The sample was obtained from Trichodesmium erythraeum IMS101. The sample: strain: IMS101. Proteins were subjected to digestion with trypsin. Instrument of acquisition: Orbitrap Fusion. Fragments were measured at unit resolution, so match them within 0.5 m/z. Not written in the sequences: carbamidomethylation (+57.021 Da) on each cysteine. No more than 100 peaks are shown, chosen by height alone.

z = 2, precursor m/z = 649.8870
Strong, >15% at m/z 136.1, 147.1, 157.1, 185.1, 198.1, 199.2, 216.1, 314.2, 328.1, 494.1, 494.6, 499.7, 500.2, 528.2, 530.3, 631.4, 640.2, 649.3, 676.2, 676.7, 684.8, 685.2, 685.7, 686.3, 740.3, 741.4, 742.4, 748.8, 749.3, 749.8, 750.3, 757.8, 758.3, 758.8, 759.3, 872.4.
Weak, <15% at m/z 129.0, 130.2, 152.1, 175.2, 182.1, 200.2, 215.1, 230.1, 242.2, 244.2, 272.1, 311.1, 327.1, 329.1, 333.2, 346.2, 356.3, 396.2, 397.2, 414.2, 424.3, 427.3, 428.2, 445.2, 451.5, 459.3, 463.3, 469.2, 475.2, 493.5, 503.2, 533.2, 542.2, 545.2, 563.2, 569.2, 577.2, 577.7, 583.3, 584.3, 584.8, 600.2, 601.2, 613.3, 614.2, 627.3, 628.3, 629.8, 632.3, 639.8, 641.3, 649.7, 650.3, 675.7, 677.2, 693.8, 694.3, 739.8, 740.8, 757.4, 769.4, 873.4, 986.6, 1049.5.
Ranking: {"AIEILQTALQAK": 0.99}
Calculated monoisotopic mass: 1297.7606 Da; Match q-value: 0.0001; Protein match: S-adenosylmethionine decarboxylase proenzyme (speH, Q113I9); Protein positions: 91-102; Taxon: Trichodesmium erythraeum; Neutral mass: 1297.759 Da
Ion assignments: {"147.1": "y1", "346.2": "y3", "459.3": "y4", "530.3": "y5", "631.4": "y6", "872.4": "y8", "185.1": "b2", "314.2": "b3", "427.3": "b4", "769.4": "b7", "129.0": "y1-18", "328.1": "y3-18", "613.3": "y6-18", "157.1": "a2", "741.4": "y7-18 or a7", "632.3": "y6 M+1", "873.4": "y8 M+1"}